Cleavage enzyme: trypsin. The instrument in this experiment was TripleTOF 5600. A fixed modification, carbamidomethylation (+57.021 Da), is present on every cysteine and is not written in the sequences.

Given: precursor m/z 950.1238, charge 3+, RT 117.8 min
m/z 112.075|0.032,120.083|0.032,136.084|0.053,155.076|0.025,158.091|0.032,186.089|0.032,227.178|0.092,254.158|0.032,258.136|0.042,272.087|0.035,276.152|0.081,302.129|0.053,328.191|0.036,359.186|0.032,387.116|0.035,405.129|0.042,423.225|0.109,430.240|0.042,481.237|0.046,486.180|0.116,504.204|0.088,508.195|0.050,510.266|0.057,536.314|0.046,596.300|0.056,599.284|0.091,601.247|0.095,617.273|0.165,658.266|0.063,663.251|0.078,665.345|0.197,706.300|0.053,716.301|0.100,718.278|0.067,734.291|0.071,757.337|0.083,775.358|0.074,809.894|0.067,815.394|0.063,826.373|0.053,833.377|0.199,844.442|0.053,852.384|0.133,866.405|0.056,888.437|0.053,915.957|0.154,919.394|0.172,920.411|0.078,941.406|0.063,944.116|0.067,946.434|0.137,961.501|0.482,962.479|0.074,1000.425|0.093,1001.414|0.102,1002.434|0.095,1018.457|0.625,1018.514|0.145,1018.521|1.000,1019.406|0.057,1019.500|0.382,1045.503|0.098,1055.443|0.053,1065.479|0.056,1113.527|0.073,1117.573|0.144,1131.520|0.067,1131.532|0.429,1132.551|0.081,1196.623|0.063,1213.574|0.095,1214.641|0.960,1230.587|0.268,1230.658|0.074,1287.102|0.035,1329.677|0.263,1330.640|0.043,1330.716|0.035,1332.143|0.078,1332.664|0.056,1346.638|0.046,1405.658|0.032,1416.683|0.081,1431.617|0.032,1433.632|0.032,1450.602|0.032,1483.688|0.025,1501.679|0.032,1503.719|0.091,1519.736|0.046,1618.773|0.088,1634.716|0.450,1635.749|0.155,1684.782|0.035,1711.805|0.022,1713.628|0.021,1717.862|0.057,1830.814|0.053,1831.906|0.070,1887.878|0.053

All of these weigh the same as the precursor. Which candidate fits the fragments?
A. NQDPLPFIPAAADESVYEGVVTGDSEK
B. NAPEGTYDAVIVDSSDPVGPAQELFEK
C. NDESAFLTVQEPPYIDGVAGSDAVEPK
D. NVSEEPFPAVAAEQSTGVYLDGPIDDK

The answer is NAPEGTYDAVIVDSSDPVGPAQELFEK, option B. b and y ions with a match: 2 for A, 23 for B, 0 for C and 1 for D.

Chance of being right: 99%
Fragment annotation: imm. F at 120.083, a2 at 158.091, b2 at 186.089, y2 at 276.152, int(DSSD) at 405.129, y3 at 423.225, y4 at 536.314, y5 at 665.345, b7-NH3 at 716.301, y15(2+) at 809.894, y17(2+) at 915.957, b9 at 919.394, p-H2O(3+) at 944.116, y8 at 961.501, b10-H2O at 1000.425, b10-NH3 at 1001.414, b10 at 1018.457, y9 at 1018.521, b11-H2O at 1113.527, y10 at 1117.573, b11 at 1131.532, y11-H2O at 1196.623, b12-NH3 at 1213.574, y11 at 1214.641, b12 at 1230.587, y12 at 1329.677, y25(2+) at 1332.143, y13 at 1416.683, b15-H2O at 1501.679, y14 at 1503.719, y15 at 1618.773, b16 at 1634.716, b18 at 1830.814, b19 at 1887.878